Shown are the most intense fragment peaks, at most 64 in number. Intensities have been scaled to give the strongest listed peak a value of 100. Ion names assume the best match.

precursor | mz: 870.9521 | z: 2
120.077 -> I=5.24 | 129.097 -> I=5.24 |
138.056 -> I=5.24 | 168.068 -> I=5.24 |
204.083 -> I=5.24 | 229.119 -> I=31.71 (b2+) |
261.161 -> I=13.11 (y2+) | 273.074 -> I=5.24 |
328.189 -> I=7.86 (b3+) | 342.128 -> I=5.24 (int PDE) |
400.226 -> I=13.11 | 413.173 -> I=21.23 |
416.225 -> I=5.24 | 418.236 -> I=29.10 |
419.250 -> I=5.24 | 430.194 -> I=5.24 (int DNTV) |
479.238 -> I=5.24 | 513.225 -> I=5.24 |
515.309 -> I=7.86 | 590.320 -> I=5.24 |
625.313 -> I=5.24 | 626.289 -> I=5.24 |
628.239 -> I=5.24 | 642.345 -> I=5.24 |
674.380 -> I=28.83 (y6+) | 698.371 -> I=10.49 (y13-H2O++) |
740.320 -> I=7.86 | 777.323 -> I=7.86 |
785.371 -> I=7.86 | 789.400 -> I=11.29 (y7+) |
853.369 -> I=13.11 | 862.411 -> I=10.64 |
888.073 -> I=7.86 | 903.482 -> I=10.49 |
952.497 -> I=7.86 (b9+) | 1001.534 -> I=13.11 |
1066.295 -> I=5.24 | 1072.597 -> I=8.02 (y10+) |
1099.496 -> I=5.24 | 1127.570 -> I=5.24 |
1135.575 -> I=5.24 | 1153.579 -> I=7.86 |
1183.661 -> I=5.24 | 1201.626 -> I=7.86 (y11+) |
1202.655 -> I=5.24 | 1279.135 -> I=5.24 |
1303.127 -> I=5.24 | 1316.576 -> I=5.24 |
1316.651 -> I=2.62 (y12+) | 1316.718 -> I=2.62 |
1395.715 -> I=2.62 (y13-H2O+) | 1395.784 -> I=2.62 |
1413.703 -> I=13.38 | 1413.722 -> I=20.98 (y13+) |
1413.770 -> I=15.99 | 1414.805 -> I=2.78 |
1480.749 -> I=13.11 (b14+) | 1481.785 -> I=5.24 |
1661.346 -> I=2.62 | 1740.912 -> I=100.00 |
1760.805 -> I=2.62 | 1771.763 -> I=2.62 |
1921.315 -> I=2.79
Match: VEVPDEAVLDNTVVKN (secure, 99%)
PTMs: none
Elemental formula: C75H125N19O28
Theoretical neutral mass: 1739.8941 Da
Bond coverage: 8 of 15

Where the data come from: Recorded for this sample: organism: Physcomitrella patens. Digestion: trypsin. MS/MS acquired on TripleTOF 5600.